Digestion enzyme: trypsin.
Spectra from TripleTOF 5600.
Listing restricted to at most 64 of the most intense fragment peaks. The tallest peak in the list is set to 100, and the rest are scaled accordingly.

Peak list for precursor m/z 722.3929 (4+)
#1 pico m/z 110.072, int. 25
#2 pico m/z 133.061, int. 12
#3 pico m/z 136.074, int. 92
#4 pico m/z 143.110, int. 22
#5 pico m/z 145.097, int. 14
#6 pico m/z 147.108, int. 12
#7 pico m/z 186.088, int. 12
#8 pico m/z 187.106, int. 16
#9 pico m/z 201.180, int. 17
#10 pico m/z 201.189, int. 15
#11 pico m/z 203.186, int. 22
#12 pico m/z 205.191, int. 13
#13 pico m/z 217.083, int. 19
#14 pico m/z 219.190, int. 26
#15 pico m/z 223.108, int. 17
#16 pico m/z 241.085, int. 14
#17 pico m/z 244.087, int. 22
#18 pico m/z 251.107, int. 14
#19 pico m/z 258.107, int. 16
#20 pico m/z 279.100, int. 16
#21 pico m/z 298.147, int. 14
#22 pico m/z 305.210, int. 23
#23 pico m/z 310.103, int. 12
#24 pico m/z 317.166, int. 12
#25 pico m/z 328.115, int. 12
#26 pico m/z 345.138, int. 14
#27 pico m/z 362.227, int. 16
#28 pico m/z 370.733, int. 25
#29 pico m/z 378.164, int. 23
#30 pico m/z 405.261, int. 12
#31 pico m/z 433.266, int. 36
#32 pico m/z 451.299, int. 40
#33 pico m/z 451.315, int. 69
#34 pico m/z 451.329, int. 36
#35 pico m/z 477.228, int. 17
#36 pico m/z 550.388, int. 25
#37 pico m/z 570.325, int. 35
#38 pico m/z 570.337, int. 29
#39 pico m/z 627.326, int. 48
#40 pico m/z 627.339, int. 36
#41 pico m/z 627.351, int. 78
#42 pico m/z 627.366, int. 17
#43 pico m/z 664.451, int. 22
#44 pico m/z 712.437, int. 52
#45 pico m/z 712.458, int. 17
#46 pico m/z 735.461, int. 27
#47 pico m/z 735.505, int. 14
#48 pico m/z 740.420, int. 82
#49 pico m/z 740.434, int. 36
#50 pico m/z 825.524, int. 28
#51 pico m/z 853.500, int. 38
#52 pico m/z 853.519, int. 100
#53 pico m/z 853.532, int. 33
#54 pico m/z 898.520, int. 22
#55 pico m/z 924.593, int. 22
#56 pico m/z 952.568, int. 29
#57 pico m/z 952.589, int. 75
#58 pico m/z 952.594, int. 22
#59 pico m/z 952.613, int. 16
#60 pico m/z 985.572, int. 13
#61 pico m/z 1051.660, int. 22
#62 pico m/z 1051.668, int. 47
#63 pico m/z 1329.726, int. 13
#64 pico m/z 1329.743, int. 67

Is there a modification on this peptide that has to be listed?
Yes, namely an iTRAQ 8-plex tag on the N-terminus and an iTRAQ 8-plex tag on K21.

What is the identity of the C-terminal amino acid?
Lysine [K].

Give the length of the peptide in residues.
Residues: 21.

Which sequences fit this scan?
[+304.2054]-GAHGIIVVYDVTDQESYANVK[+304.2054]
Conf.: 0.99

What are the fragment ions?
y1 451.32; y2 550.39; y4 735.46; y5 898.52; y6 985.57; b2 433.27; b3 570.33; b4 627.35; b5 740.43; b6 853.52; b7 952.59; b8 1051.66; b10 1329.74; a5 712.44; a6 825.52; a7 924.59; internal-TDQ 345.14; internal-VYD 378.16; Imm-H 110.07; Imm-Y 136.07; whole tag 305.21

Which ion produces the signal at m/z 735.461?
m/z 735.461 is assigned as y4, that is, the last 4 residues (ANVK), charge 1+.

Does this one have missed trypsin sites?
No.

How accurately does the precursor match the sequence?
m/z calculated: 722.3919. Resulting error: +1.4 ppm.

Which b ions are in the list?
b2, b3, b4, b5, b6, b7, b8 and b10.